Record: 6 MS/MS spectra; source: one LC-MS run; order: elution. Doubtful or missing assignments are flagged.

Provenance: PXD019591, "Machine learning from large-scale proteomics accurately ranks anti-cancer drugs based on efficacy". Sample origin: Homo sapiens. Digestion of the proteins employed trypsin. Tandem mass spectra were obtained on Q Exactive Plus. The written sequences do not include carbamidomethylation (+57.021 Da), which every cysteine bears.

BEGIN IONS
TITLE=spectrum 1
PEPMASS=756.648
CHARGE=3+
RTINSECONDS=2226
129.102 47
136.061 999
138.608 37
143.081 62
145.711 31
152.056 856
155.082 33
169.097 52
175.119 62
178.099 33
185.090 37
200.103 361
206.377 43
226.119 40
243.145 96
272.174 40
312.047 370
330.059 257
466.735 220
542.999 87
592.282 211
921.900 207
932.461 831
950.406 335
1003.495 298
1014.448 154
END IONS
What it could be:
  AAGAGGS(+79.97)GSESDHTAPSGVGSSWR | 0.35
  AAGAGGSGSES(+79.97)DHTAPSGVGSSWR | 0.25
  AAGAGGSGS(+79.97)ESDHTAPSGVGSSWR | 0.25
  AAGAGGSGSESDHT(+79.97)APSGVGSSWR | 0.05
Identified fragments, assuming the first:
175.119  y(1)
592.282  y(5)
932.461  y(9)
466.735  y(9)++
1003.495  y(10)
143.081  b(2)
200.103  b(3)
921.900  y(19)-H3PO4++
950.406  y(20)-H3PO4++
1014.448  y(22)-H3PO4++
169.097  int. AP
185.090  int. PS

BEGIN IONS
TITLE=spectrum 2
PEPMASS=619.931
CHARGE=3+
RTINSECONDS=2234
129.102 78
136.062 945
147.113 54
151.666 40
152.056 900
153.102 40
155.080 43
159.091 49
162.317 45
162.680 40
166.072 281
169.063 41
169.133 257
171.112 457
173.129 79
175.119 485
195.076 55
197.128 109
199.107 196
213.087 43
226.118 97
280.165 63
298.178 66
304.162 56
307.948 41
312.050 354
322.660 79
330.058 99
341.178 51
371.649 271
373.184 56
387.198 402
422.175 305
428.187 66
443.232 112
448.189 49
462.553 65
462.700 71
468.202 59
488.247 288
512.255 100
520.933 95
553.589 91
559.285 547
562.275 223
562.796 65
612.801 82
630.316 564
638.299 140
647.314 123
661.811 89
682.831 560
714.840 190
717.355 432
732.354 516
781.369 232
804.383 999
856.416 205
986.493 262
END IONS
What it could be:
  TPVAS(+79.97)THS(+79.97)ISSAATPDR | 0.85
  T(+79.97)PVASTHS(+79.97)ISSAATPDR | 0.10
Identified fragments, assuming the first:
175.119  y(1)
387.198  y(3)
488.247  y(4)
559.285  y(5)
630.316  y(6)
717.355  y(7)
804.383  y(8)
199.107  b(2)
298.178  b(3)
986.493  y(10)-H3PO4
562.275  y(11)-H3PO4++
612.801  y(12)-H3PO4++
781.369  y(15)-H3PO4++
280.165  b(3)-H2O
422.175  b(8)-H3PO4++
171.112  a(2)
169.133  int. PV-CO
197.128  int. PV
213.087  int. PD

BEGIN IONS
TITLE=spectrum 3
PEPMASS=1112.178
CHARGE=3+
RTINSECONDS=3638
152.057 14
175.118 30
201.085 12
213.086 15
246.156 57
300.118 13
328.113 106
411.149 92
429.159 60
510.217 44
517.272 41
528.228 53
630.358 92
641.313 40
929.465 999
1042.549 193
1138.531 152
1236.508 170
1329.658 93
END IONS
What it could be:
  S(+79.97)PGKAEAESDALPDDTVIESEALPSDIAAEAR | 0.65
  SPGKAEAES(+79.97)DALPDDTVIESEALPSDIAAEAR | 0.25
Identified fragments, assuming the first:
175.118  y(1)
246.156  y(2)
517.272  y(5)
630.358  y(6)
929.465  y(9)
1042.549  y(10)
1329.658  y(13)
1236.508  b(12)
1138.531  b(12)-H3PO4
201.085  int. AE
213.086  int. PD
300.118  int. PSD
328.113  int. PDD
429.159  int. PDDT
528.228  int. PDDTV
641.313  int. PDDTVI

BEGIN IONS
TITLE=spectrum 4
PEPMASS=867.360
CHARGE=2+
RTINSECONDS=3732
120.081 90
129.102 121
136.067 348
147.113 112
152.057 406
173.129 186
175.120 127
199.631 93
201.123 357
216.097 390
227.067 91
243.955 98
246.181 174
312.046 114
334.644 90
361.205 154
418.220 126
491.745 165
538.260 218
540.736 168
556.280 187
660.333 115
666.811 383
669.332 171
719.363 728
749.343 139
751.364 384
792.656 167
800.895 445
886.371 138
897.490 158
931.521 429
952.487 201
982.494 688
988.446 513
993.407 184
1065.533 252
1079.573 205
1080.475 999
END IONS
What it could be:
  TVGTNT(+79.97)PPS(+79.97)PGFGWR | 0.50
  TVGT(+79.97)NTPPS(+79.97)PGFGWR | 0.45
Identified fragments, assuming the first:
175.120  y(1)
361.205  y(2)
418.220  y(3)
719.363  y(6)
886.371  y(7)
1080.475  y(9)
540.736  y(9)++
201.123  b(2)
982.494  y(9)-H3PO4
491.745  y(9)-H3PO4++
556.280  b(6)-H3PO4
173.129  a(2)
216.097  int. TN
120.081  imm F

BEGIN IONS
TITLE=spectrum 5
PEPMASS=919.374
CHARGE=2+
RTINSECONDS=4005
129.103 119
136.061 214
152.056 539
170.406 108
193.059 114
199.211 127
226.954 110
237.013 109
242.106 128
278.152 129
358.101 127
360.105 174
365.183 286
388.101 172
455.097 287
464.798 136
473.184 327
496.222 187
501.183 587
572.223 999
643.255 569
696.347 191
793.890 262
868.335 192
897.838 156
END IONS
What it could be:
  ATDEDMQS(+79.97)LASLMSMK | 0.80
  ATDEDMQSLAS(+79.97)LMSMK | 0.05
  AT(+79.97)DEDMQSLASLMSMK | 0.05
Identified fragments, assuming the first:
278.152  y(2)
365.183  y(3)
496.222  y(4)
696.347  y(6)
129.103  y(1)-H2O

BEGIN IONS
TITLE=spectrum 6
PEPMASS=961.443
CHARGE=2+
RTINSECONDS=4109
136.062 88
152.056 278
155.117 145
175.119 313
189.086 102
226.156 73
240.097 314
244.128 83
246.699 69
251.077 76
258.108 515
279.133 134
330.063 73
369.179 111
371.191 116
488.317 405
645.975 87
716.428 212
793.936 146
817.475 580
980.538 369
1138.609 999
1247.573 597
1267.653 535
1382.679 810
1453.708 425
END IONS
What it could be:
  TSS(+79.97)IADEGTYTLDSILR | 0.75
  TS(+79.97)SIADEGTYTLDSILR | 0.20
  T(+79.97)SSIADEGTYTLDSILR | 0.05
Identified fragments, assuming the first:
175.119  y(1)
488.317  y(4)
716.428  y(6)
817.475  y(7)
980.538  y(8)
1138.609  y(10)
1267.653  y(11)
1382.679  y(12)
1453.708  y(13)
189.086  b(2)
258.108  b(3)-H3PO4
371.191  b(4)-H3PO4